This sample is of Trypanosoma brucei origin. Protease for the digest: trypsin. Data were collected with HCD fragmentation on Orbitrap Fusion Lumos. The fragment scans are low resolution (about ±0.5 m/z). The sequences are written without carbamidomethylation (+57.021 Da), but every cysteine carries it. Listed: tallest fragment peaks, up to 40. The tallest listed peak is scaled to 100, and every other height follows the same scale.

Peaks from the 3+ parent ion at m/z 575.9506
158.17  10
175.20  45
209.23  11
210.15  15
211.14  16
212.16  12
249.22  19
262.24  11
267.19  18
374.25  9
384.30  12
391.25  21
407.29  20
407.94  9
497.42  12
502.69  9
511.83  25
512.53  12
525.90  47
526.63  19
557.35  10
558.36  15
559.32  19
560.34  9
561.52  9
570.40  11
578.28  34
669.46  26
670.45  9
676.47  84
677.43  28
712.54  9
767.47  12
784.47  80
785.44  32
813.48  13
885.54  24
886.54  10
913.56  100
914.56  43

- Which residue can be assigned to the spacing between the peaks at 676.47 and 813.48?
  They sit 137.01 apart, and that matches histidine (H) (residue mass 137.06).

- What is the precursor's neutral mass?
  1724.830 Da, found by subtracting 1.00728 from the m/z and multiplying the difference by 3.

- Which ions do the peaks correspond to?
  175.20 -> y_1 +R, 391.25 -> y_3 +TD, 676.47 -> y_5 +VW, 813.48 -> y_6 +H, 407.29 -> y_6²⁺, 384.30 -> b_3 +RNL, 497.42 -> b_4 +I, 249.22 -> b_4²⁺, 669.46 -> b_6 +GD, 784.47 -> b_7 +D, 913.56 -> b_8 +E, 525.90 -> b_9²⁺ +H, 158.17 -> y_1-NH3, 374.25 -> y_3-NH3, 559.32 -> y_4-H2O, 767.47 -> b_13-H2O²⁺ or b_7-NH3, 570.40 -> prec-H2O³⁺, 670.45 -> b_6 iso1, 677.43 -> y_5 iso1, 914.56 -> b_8 iso1

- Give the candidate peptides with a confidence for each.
  RNLIGDDEHVWTDR
Estimated probability: 0.99

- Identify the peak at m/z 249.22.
  m/z 249.22 is identified as b_4²⁺, representing the first 4 residues (RNLI), charge 2+.

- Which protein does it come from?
  Phosphoenolpyruvate carboxykinase (ATP), glycosomal (P13735), residues 236 to 249.

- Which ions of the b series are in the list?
  b3, b4, b6, b7, b8 and b9.